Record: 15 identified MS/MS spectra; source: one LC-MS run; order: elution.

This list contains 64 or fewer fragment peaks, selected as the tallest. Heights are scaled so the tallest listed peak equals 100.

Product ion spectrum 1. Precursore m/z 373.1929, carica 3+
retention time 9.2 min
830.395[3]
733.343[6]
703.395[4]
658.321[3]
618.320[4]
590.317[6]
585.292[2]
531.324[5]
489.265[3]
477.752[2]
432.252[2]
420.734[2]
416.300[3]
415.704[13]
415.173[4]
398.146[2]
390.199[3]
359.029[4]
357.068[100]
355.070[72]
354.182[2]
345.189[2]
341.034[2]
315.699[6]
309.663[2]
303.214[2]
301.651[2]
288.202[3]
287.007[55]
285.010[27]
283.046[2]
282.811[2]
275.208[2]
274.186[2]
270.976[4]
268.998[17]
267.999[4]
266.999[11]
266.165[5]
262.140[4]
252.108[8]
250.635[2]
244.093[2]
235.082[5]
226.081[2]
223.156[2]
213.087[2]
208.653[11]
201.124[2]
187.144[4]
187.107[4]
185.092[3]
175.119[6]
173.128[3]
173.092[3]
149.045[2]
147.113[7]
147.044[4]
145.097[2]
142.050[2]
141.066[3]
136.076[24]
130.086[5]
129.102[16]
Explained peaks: y1 = 147.113 | y2 = 262.140 | y3 = 390.199 | y4 = 489.265 | y5 = 590.317 | y6 = 703.395 | y7++ = 420.734 | y8++ = 477.752 | b3 = 415.173 | y1-H2O = 129.102 | y1-NH3 = 130.086 | b3-NH3 = 398.146 | immonium Y = 136.076
ID: YNHITVQDK, 90%
Modified residues: none
Monoisotopic mass: 1116.5564 Da
Precursor neutral mass: 1116.557 Da

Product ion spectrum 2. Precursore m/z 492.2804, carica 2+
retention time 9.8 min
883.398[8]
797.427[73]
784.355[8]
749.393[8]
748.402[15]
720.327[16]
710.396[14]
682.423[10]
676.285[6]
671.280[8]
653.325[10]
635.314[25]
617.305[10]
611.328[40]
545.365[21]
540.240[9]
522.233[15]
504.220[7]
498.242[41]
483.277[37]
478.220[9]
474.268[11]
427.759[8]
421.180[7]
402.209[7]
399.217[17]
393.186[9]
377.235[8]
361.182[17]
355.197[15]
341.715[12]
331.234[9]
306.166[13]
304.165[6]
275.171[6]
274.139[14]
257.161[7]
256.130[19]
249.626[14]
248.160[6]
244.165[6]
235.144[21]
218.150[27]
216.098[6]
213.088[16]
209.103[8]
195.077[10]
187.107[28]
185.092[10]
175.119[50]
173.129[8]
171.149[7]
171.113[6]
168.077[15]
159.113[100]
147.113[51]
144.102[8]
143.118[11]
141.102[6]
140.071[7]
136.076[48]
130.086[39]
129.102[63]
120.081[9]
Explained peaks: y1 = 147.113 | y2 = 218.150 | y3 = 331.234 | y5 = 545.365 | y6 = 682.423 | y6++ = 341.715 | y7++ = 377.235 | y8++ = 427.759 | b5 = 540.240 | b6 = 653.325 | y1-H2O = 129.102 | y1-NH3 = 130.086 | b2-H2O = 213.088 | b4-H2O = 421.180 | b5-H2O = 522.233 | b6-H2O = 635.314 | b7-H2O = 748.402 | a3 = 274.139 | parent-H2O++ = 483.277
ID: ETAHTILAK, 99%
Modified residues: none
Monoisotopic mass: 982.5447 Da
Precursor neutral mass: 982.546 Da

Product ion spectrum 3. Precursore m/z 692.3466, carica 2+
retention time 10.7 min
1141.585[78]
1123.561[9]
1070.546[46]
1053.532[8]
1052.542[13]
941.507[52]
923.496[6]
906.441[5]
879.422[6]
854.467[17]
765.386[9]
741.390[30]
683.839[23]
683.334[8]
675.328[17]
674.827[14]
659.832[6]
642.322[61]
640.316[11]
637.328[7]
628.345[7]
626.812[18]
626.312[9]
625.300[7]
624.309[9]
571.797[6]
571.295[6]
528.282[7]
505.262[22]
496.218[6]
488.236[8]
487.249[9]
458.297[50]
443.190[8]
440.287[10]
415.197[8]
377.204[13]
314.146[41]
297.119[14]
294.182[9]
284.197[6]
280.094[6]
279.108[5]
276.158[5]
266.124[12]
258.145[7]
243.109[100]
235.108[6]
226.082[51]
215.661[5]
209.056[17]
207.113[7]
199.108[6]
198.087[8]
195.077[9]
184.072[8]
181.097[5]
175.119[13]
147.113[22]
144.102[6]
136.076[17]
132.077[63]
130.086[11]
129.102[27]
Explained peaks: y1 = 147.113 | y2 = 276.158 | y3 = 377.204 | y4 = 505.262 | y5 = 642.322 | y6 = 741.390 | y7 = 854.467 | y8 = 941.507 | y9 = 1070.546 | y10 = 1141.585 | y10++ = 571.295 | b2 = 243.109 | b3 = 314.146 | b4 = 443.190 | b8 = 879.422 | y1-H2O = 129.102 | y1-NH3 = 130.086 | y2-H2O = 258.145 | y4-H2O = 487.249 | y4-NH3 = 488.236 | y5-H2O = 624.309 | y8-H2O = 923.496 | y9-H2O = 1052.542 | y9-NH3 = 1053.532 | y10-H2O = 1123.561 | y11-H2O++ = 626.312 | y11-NH3++ = 626.812 | b2-NH3 = 226.082 | b3-NH3 = 297.119 | b6-H2O = 625.300 | parent-H2O++ = 683.334 | parent-NH3++ = 683.839 | int(HQ) = 266.124 | int(HQTE) = 496.218 | y10++ iso1 = 571.797
ID: NQAESLVHQTEK, 99%
Modified residues: none
Monoisotopic mass: 1382.6790 Da
Precursor neutral mass: 1382.679 Da

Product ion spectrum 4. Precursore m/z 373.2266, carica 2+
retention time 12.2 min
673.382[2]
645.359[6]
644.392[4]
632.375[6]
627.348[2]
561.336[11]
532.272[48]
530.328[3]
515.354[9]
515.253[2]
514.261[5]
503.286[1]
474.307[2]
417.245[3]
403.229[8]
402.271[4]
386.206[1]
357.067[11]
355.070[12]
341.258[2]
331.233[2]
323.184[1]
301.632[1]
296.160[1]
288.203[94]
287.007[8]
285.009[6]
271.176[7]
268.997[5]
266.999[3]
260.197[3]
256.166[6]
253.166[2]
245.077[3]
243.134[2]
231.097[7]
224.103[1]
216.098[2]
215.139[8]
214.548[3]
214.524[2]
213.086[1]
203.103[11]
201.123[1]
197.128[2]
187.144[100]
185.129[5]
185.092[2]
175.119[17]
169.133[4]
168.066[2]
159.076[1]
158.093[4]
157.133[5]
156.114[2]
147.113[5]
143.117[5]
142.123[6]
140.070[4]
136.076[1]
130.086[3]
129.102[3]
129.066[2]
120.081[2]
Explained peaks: y1 = 147.113 | y2 = 260.197 | y3 = 331.233 | y4 = 402.271 | y5 = 515.354 | y6 = 644.392 | b2 = 231.097 | y1-H2O = 129.102 | y1-NH3 = 130.086 | b2-H2O = 213.086 | a2 = 203.103
ID: TEIAAIK, 90%
Modified residues: none
Monoisotopic mass: 744.4382 Da
Precursor neutral mass: 744.439 Da

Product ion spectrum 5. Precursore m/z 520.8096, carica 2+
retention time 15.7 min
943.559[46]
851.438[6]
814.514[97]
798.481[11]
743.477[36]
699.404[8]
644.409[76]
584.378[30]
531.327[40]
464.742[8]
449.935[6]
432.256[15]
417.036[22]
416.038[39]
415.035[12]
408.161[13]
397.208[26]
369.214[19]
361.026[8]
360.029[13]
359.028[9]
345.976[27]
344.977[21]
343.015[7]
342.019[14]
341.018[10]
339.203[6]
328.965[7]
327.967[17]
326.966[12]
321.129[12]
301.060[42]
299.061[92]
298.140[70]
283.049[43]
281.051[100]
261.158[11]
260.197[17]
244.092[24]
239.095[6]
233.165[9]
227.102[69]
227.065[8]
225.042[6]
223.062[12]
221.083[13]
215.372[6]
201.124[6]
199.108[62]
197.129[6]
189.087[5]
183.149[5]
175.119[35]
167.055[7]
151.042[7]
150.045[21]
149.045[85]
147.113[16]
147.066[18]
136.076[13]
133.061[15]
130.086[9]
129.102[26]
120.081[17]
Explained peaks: y1 = 175.119 | y4 = 432.256 | y5 = 531.327 | y6 = 644.409 | y7 = 743.477 | y8 = 814.514 | y9 = 943.559 | b2 = 227.102 | b3 = 298.140 | b4 = 397.208 | a2 = 199.108 | a4 = 369.214
ID: PEAVIVSAVR, 99%
Modified residues: none
Monoisotopic mass: 1039.6026 Da
Precursor neutral mass: 1039.605 Da

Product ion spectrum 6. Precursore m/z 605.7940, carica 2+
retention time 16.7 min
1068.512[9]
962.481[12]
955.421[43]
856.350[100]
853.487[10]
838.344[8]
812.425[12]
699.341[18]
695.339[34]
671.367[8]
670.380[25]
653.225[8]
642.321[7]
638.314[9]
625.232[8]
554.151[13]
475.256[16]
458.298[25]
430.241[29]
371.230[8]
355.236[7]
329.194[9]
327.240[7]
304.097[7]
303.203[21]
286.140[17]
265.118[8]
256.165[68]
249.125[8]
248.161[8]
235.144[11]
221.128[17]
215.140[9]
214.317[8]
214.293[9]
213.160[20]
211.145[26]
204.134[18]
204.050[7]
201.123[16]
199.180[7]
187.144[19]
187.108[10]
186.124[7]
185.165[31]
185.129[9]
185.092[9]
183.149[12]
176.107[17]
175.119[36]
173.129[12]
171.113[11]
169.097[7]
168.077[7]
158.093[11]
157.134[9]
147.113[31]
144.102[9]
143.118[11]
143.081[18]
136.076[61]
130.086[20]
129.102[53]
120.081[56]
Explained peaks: y1 = 147.113 | y2 = 204.134 | y3 = 303.203 | y5 = 475.256 | y6 = 638.314 | y7 = 695.339 | y8 = 856.350 | y9 = 955.421 | y10 = 1068.512 | b2 = 143.081 | b3 = 256.165 | b4 = 355.236 | y1-H2O = 129.102 | y1-NH3 = 130.086 | y2-H2O = 186.124 | y2-NH3 = 187.108 | y8-H2O = 838.344 | a4 = 327.240 | int(AL-CO) = 157.134 | int(AL) = 185.129 | int(LV-CO) = 185.165 | int(LV) = 213.160 | immonium Y = 136.076
ID: AALVC[+58.0055]GYGDVGK, 90%
Precursor neutral mass: 1209.573 Da

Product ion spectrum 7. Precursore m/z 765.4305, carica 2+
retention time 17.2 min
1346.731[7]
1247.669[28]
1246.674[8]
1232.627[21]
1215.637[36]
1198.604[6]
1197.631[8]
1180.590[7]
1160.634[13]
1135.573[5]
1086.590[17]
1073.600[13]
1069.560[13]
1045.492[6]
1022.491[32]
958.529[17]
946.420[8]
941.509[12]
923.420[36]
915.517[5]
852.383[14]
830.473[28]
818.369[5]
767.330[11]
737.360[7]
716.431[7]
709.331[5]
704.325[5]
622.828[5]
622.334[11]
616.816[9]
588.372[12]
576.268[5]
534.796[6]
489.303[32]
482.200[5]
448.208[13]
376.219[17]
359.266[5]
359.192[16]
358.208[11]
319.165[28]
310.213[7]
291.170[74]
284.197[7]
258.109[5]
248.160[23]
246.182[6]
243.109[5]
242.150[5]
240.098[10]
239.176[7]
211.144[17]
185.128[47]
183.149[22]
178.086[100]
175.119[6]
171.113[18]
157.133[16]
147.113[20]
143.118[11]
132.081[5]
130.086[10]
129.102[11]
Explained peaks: y1 = 147.113 | y2 = 246.182 | y3 = 359.266 | y12 = 1246.674 | b2 = 185.128 | b3 = 284.197 | y1-H2O = 129.102 | y1-NH3 = 130.086 | a2 = 157.133
ID: IAVSSGTNQEALLVK, 90%
Modified residues: none
Monoisotopic mass: 1528.8461 Da
Precursor neutral mass: 1528.846 Da

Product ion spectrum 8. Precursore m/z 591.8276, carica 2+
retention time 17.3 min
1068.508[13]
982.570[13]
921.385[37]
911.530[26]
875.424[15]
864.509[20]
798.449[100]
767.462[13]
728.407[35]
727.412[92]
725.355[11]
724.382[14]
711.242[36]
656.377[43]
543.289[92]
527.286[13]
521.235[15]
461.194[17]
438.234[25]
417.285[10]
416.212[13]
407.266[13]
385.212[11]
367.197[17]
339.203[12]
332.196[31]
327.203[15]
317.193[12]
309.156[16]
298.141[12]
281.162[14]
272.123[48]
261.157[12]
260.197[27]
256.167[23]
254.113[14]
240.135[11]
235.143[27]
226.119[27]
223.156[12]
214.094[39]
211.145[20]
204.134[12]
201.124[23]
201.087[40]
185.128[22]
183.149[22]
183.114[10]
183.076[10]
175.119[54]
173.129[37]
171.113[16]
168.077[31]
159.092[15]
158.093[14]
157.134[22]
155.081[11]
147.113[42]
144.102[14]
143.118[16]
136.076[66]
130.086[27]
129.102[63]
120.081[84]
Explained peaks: y1 = 175.119 | y3 = 317.193 | y5 = 543.289 | y6 = 656.377 | y7 = 727.412 | y8 = 798.449 | y9 = 911.530 | y10 = 982.570 | b2 = 201.087 | b3 = 272.123 | b4 = 385.212 | b6 = 527.286 | y1-NH3 = 158.093 | b2-H2O = 183.076 | b3-H2O = 254.113 | b4-H2O = 367.197 | b5-H2O = 438.234 | int(AAL) = 256.167 | int(PEA) = 298.141 | int(AALA) = 327.203
ID: EAALAAIPEAAR, 99%
Modified residues: none
Monoisotopic mass: 1181.6404 Da
Precursor neutral mass: 1181.641 Da

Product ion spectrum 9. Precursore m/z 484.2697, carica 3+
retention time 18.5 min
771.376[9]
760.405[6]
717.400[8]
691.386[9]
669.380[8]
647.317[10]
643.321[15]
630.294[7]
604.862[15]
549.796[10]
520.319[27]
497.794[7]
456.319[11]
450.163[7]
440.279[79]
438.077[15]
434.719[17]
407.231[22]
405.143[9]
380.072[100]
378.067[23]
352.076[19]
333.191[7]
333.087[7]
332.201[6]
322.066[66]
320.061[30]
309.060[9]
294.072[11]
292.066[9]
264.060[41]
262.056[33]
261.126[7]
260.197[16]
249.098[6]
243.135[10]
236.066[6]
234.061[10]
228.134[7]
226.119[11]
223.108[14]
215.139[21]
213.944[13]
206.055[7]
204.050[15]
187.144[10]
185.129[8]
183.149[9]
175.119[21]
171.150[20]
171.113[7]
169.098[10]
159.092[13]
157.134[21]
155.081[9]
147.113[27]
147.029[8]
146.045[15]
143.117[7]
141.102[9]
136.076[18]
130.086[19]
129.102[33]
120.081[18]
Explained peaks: y1 = 147.113 | y2 = 333.191 | y5 = 647.317 | y6 = 760.405 | b6 = 691.386 | y1-H2O = 129.102 | y1-NH3 = 130.086 | y5-NH3 = 630.294 | a2 = 171.150 | immonium W = 159.092
ID: VVQHNLLQDAWK, 90%
Modified residues: none
Monoisotopic mass: 1449.7728 Da
Precursor neutral mass: 1449.787 Da

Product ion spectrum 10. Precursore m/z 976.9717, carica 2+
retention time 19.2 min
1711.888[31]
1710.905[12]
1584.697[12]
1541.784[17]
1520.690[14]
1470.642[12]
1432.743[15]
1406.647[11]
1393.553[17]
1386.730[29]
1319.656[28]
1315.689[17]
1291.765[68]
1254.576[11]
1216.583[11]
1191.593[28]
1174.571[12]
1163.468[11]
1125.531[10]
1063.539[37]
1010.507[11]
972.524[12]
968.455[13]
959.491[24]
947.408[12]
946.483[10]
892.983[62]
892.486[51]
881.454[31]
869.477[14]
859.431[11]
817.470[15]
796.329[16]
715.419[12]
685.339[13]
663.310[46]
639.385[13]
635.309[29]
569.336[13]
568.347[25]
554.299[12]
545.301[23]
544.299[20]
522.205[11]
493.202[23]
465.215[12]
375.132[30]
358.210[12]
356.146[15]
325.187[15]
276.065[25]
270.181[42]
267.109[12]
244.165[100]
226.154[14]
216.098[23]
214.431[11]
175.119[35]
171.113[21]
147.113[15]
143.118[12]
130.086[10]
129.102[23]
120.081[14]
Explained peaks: y1 = 175.119 | y5 = 685.339 | y7 = 881.454 | y8 = 1010.507 | y9 = 1125.531 | y10 = 1254.576 | y12 = 1470.642 | y13 = 1584.697 | b2 = 171.113 | b3 = 270.181 | y12-CH4SO = 1406.647 | y13-CH4SO = 1520.690 | a2 = 143.118 | parent-NH3++ = 968.455
ID: GLVVNSEEDEPVTM[Oxidation]YVR, 99%
Modified residues: oxidation on M14
Monoisotopic mass: 1951.9197 Da
Precursor neutral mass: 1951.929 Da
Likely interfering peptide: VAPEEHPVLLTEAPLNPK, 2+, precursor 977.54. Ions: y1 = 147.113 | y2 = 244.165 | y3 = 358.210 | y5 = 568.347 | y6 = 639.385 | b6 = 663.310 | b8 = 859.431 | y8 = 869.477 | b9 = 972.524 | y12 = 1291.765 | b12 = 1315.689 | b13 = 1386.730 | b16 = 1710.905

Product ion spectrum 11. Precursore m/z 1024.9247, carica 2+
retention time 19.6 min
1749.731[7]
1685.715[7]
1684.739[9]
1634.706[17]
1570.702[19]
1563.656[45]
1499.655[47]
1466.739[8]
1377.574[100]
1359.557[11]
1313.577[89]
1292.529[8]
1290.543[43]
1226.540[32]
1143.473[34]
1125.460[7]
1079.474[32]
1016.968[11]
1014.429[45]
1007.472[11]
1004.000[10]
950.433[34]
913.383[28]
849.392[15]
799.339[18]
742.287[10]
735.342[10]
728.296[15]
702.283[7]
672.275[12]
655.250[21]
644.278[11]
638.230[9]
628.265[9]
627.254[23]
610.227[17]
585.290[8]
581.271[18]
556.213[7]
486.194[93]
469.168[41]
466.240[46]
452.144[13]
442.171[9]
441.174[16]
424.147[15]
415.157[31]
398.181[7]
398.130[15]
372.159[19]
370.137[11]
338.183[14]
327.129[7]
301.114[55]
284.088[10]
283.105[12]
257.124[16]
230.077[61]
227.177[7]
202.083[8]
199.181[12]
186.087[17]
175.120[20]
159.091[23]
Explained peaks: y1 = 175.120 | y2 = 338.183 | y3 = 466.240 | y4 = 581.271 | y5 = 728.296 | y6 = 799.339 | y7 = 913.383 | y8 = 1014.429 | y9 = 1143.473 | y10 = 1290.543 | y11 = 1377.574 | y12 = 1563.656 | y13 = 1634.706 | b2 = 230.077 | b3 = 301.114 | b4 = 415.157 | b5 = 486.194 | b6 = 672.275 | y6-CH4SO = 735.342 | y8-CH4SO = 950.433 | y9-CH4SO = 1079.474 | y9-H2O = 1125.460 | y10-CH4SO = 1226.540 | y11-CH4SO = 1313.577 | y11-H2O = 1359.557 | y12-CH4SO = 1499.655 | y13-CH4SO = 1570.702 | y14-CH4SO = 1684.739 | b3-H2O = 283.105 | b3-NH3 = 284.088 | b4-NH3 = 398.130 | b5-NH3 = 469.168 | b6-NH3 = 655.250 | b7-NH3 = 742.287 | a2 = 202.083 | a6 = 644.278 | int(AN) = 186.087 | int(ANA) = 257.124 | immonium W = 159.091
ID: NDANAWSFETNAM[Oxidation]DQYR, 99%
Modified residues: oxidation on M13
Monoisotopic mass: 2047.8330 Da
Precursor neutral mass: 2047.835 Da

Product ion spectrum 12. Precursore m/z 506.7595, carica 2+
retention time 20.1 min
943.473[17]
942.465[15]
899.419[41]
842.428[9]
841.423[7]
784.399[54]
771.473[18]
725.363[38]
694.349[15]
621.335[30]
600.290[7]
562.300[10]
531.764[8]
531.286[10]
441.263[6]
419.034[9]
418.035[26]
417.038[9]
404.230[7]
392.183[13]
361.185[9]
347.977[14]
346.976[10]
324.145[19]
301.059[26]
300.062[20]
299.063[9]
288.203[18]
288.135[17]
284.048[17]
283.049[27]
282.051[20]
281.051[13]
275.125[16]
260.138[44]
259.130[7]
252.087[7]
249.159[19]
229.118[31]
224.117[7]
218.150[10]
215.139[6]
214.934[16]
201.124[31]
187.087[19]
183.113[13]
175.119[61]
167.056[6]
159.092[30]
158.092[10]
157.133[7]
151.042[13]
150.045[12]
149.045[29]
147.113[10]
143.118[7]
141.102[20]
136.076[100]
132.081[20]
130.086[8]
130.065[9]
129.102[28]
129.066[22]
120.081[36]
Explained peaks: y1 = 175.119 | y3 = 361.185 | y5 = 621.335 | y6 = 784.399 | y7 = 899.419 | b2 = 229.118 | b3 = 392.183 | y1-NH3 = 158.092 | a2 = 201.124 | immonium F = 120.081 | immonium Y = 136.076
ID: IDYIFADR, 98%
Modified residues: none
Monoisotopic mass: 1011.5025 Da
Precursor neutral mass: 1011.504 Da

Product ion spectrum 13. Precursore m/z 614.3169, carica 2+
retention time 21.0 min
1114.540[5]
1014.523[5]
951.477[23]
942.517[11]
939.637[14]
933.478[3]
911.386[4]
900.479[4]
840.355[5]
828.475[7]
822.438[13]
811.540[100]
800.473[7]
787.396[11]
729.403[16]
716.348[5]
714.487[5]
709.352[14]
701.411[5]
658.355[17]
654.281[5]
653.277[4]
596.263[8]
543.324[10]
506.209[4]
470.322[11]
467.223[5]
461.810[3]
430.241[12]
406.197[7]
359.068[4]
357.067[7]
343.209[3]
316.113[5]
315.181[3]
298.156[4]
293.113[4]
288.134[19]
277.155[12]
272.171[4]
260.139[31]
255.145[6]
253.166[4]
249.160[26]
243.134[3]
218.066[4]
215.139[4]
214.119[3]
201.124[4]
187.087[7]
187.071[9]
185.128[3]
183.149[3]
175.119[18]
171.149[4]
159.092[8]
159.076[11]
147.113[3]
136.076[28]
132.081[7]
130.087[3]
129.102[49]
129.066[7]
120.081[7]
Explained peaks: y1 = 175.119 | y3 = 467.223 | y4 = 596.263 | y5 = 709.352 | y6 = 822.438 | y7 = 951.477 | y8 = 1114.540 | b2 = 277.155 | b3 = 406.197 | a2 = 249.160 | immonium Y = 136.076
ID: LYEILEYER, 99%
Modified residues: none
Monoisotopic mass: 1226.6183 Da
Precursor neutral mass: 1226.619 Da

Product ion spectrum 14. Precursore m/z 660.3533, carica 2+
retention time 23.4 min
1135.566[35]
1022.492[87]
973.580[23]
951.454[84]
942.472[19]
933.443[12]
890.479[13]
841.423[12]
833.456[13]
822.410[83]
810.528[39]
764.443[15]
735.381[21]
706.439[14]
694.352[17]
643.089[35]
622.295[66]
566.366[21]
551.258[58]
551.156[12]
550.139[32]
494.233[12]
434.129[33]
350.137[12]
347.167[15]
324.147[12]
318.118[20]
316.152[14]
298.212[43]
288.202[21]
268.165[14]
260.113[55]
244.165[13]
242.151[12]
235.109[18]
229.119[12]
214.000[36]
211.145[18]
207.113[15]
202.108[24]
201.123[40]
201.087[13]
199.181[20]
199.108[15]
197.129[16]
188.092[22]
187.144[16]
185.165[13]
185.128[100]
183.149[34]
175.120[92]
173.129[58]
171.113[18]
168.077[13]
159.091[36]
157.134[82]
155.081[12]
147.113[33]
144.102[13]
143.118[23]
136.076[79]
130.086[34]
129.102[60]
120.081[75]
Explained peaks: y1 = 175.120 | y3 = 347.167 | y4 = 494.233 | y5 = 551.258 | y6 = 622.295 | y7 = 735.381 | y8 = 822.410 | y9 = 951.454 | y10 = 1022.492 | y11 = 1135.566 | b2 = 185.128 | b3 = 298.212 | y9-H2O = 933.443 | a2 = 157.134 | int(SL-CO) = 173.129 | int(AE) = 201.087 | int(SL) = 201.123 | int(LAG) = 242.151 | immonium F = 120.081
ID: ALLAESLAGFGDR, 99%
Modified residues: none
Monoisotopic mass: 1318.6881 Da
Precursor neutral mass: 1318.692 Da

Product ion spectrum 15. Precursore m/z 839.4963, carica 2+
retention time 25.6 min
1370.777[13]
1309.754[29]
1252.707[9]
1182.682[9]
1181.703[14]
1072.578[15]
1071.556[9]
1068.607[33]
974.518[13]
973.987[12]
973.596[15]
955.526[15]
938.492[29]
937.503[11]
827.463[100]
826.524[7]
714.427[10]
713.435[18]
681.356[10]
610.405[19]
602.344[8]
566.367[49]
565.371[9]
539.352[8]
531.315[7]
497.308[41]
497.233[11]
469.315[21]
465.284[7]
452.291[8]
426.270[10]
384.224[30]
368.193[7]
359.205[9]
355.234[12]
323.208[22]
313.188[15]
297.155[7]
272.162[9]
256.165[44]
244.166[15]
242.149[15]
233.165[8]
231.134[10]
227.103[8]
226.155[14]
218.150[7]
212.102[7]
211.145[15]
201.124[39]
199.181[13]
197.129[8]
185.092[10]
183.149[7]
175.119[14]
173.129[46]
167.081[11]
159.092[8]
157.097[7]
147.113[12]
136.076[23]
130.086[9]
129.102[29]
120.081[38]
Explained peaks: y1 = 147.113 | y2 = 218.150 | y5 = 531.315 | y6 = 602.344 | y9 = 827.463 | y10 = 955.526 | y11 = 1068.607 | y12 = 1181.703 | y14 = 1309.754 | b3 = 256.165 | b5 = 426.270 | b6 = 497.308 | y1-H2O = 129.102 | y1-NH3 = 130.086 | y2-NH3 = 201.124 | y10-H2O = 937.503 | y10-NH3 = 938.492 | a6 = 469.315 | int(IGA) = 242.149 | int(PGAA) = 297.155 | int(LLQ) = 355.234 | int(PGAAA) = 368.193 | int(LLQP) = 452.291 | int(PGAAAE) = 497.233
ID: AALIGALLQPGAAAELAK, 99%
Modified residues: none
Monoisotopic mass: 1676.9825 Da
Precursor neutral mass: 1676.978 Da

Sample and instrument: The digestion used trypsin. Instrument and fragmentation method: Q Exactive HF, HCD.